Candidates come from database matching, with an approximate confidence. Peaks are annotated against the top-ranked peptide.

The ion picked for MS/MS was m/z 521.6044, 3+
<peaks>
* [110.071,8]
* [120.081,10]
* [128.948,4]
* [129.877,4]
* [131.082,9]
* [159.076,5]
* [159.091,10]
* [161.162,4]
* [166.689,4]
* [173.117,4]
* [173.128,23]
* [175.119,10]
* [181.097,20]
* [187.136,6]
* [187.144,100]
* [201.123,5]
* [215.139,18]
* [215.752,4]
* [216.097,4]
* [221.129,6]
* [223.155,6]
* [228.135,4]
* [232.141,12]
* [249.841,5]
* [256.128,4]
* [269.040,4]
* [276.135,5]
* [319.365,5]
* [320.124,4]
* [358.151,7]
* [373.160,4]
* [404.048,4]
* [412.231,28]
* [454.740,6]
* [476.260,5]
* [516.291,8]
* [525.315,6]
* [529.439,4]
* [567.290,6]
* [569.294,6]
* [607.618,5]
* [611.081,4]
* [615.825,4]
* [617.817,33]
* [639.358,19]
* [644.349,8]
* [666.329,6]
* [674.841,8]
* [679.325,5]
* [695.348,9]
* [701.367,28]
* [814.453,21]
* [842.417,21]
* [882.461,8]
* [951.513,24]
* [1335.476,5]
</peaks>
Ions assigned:
175.119 → y1 +R
516.291 → y5
644.349 → y6 +Q
701.367 → y7 +G
814.453 → y8 +L
951.513 → y9 +H
476.260 → y9++
569.294 → y10++ +E(cam)
617.817 → y11++ +P
674.841 → y12++ +N
215.139 → b2 +TL
666.329 → y12-NH3++
187.144 → a2
228.135 → internal LN
110.071 → imm H
Peptide: TLNPE(cam)HLGQGGVQR (90%)
Mass error: -3.0 ppm
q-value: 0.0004
Source protein: Complement C3 (C3, Q2UVX4)
Protein positions: 945-958
Taxon: Bos taurus
Order taken from the database: T1-L2, G10-Q13

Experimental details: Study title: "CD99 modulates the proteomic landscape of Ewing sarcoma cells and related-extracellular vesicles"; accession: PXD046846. The biological source of the sample is Homo sapiens. Experimental condition: strain: TC-71; material: extracellular vesicles from cell culture medium; health: Ewing sarcoma; medium: IMDM with 10% vesicle-depleted fetal bovine serum; time: 24 h conditioning; extract: RIPA lysate, tryptic digest. Proteolytic enzyme: trypsin. Mass spectrometer: Q Exactive.